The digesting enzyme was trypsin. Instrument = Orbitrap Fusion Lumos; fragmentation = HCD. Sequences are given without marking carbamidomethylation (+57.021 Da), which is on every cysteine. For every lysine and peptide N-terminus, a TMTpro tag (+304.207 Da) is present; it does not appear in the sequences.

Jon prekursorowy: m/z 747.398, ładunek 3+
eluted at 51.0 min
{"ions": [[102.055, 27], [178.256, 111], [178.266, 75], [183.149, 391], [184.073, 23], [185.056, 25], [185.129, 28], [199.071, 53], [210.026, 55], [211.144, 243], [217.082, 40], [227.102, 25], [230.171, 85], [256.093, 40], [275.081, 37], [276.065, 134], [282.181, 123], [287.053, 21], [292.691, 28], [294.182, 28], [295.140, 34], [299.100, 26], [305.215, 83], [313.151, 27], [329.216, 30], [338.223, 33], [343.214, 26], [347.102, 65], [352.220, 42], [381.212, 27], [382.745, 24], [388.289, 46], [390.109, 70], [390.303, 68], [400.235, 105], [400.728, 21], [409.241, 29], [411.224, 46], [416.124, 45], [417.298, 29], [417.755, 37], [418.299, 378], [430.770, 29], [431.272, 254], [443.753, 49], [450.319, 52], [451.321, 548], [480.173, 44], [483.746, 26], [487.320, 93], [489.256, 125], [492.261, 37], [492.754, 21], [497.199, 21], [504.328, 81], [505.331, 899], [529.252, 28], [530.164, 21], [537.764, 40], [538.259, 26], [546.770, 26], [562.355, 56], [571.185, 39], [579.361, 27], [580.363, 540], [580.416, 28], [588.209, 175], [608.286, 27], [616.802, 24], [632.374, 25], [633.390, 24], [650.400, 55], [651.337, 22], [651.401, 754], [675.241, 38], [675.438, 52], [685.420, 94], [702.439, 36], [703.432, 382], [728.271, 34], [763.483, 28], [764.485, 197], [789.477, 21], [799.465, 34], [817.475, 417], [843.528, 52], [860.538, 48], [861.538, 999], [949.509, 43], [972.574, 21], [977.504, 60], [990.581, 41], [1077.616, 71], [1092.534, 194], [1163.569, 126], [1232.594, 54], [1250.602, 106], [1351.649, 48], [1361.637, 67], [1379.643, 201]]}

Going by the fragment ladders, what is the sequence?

With a charge of 3+, the precursor at m/z 747.398 amounts to 2239.172 Da as a neutral molecule.

From the C-terminus, the y series, with water plus one proton (19.018) as its origin:
y1 451.321: +432.303 = K(+304.21)
y2 580.363: +129.042 = E
y3 651.401: +71.038 = A
y4 764.485: +113.084 = L/I
y5 861.538: +97.053 = P
y6 990.581: +129.043 = E
y7 1077.616: +87.035 = S
Last y ion to whole peptide (MH+): 1162.56 = an open gap

b ladder from the N-terminus, baseline proton = 1.007:
b1 418.299: +417.292 = L/I with the terminal +304.21
b2 505.331: +87.032 = S
b4 703.432: +198.101 = maybe P + T; order not shown
b5 817.475: +114.043 = N
b6 977.504: +160.029 = C(+57.02)
b7 1092.534: +115.030 = D
b8 1163.569: +71.035 = A
b9 1250.602: +87.033 = S
b10 1379.643: +129.041 = E

What the steps support is LS[gap 198.101]NCDASEPLAEK; they leave the rest open. L stands for leucine or isoleucine, which have the same mass.

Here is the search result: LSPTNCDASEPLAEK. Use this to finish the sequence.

PT weighs 198.100, for the gap of 198.101.
Its calculated mass is 2239.165 Da, and the precursor gives 2239.172.

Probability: 99%
Annotation: 102.06 -> imm(E); 183.15 -> PL-CO internal; 185.13 -> LA internal; 199.07 -> SE-H2O internal; 211.14 -> PL internal; 217.08 -> SE internal; 227.10 -> EP internal; 275.08 -> NC internal; 276.07 -> CD internal; 282.18 -> PLA internal; 295.14 -> PTN-H2O internal; 305.22 -> intact tag; 313.15 -> PTN internal; 347.10 -> CDA internal; 382.75 -> y4 2+; 390.11 -> NCD internal; 390.30 -> a1; 411.22 -> EPLA internal; 418.30 -> b1; 431.27 -> y5 2+; 451.32 -> y1; 487.32 -> b2-H2O; 505.33 -> b2; 562.36 -> y2-H2O; 580.36 -> y2; 588.21 -> PTNCD internal; 633.39 -> y3-H2O; 651.40 -> y3; 675.44 -> a4; 685.42 -> b4-H2O; 703.43 -> b4; 764.49 -> y4; 789.48 -> a5; 799.47 -> b5-H2O; 817.48 -> b5; 843.53 -> y5-H2O; 861.54 -> y5; 949.51 -> a6; 972.57 -> y6-H2O; 977.50 -> b6; 990.58 -> y6; 1077.62 -> y7; 1092.53 -> b7; 1163.57 -> b8; 1232.59 -> b9-H2O; 1250.60 -> b9; 1351.65 -> a10; 1361.64 -> b10-H2O; 1379.64 -> b10